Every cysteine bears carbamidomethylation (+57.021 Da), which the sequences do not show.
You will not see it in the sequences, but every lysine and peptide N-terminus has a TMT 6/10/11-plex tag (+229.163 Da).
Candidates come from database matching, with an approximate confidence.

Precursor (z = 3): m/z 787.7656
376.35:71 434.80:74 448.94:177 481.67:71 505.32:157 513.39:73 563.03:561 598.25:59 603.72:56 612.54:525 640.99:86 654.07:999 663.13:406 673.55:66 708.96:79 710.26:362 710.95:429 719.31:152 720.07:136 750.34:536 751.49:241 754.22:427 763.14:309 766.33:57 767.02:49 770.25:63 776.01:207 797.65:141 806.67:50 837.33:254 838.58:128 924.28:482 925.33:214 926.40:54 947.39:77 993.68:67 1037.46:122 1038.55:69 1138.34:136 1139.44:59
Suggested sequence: SVTQNHLDVTISSPNYK
Estimated confidence: high
Modifications: only the fixed ones
Monoisotopic mass: 2360.2742 Da
Precursor error: +0.3 ppm
Intensity explained: 58%
Cleavages seen: 9 of 16
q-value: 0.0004
From protein: Sucrase-isomaltase, intestinal (Mgam, A0A571BF69)
Organism: Mus musculus
Specificity: one end was not made by the enzyme
Peaks accounted for:
y(4): 750.34
y(5): 837.33
y(6): 924.28
y(7): 1037.46
b(6)²⁺: 448.94
b(7)²⁺: 505.32
b(8)²⁺: 563.03
b(9)²⁺: 612.54
b(10)²⁺: 663.13
b(11)²⁺: 719.31
b(12)²⁺: 763.14
b(16)²⁺: 993.68
b(11)-H2O²⁺: 710.26
b(13)-H2O²⁺ or b(13)-NH3²⁺: 797.65
y(4) isotope: 751.49
y(6) isotope: 925.33
y(7) isotope: 1038.55

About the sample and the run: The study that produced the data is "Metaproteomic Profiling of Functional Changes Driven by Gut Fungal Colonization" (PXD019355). Organism of origin: Mus musculus. The sample: material: jejunal tissue. Digestion was done with trypsin. Data were collected with CID fragmentation on Orbitrap Fusion Lumos. Expect fragment mass errors of up to 0.5 m/z.